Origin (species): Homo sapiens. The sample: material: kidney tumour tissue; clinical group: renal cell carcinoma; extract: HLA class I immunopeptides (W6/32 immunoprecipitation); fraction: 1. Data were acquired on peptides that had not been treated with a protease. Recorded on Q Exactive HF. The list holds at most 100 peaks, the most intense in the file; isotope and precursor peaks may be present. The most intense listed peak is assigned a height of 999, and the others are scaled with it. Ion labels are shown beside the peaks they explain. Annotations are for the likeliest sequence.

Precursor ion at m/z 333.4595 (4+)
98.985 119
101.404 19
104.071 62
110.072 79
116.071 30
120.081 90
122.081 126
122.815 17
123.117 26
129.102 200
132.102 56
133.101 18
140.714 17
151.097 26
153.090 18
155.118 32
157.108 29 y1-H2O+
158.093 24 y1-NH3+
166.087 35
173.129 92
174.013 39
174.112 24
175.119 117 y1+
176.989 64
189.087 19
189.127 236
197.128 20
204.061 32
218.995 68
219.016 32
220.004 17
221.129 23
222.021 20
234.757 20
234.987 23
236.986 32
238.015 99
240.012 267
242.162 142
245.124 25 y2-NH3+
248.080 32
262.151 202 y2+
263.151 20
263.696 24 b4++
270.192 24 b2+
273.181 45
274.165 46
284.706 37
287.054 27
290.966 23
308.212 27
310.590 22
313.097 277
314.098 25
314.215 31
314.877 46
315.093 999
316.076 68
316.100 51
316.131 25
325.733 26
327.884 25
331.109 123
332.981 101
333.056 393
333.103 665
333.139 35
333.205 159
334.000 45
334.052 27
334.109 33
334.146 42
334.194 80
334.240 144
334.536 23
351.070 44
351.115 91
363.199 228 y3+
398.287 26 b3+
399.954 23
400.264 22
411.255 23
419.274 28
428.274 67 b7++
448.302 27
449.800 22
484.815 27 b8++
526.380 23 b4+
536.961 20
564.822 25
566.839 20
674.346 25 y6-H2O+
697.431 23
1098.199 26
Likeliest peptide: RLKKLSELTSR (secure, 99%)
Modifications: none | From protein: LIM and senescent cell antigen-like-containing domain protein 2 (LIMS2, Q7Z4I7) | Position in protein: 319-329 | Measured neutral mass: 1329.809 Da | Residues whose order the peaks leave open: R1-L2, L5-E7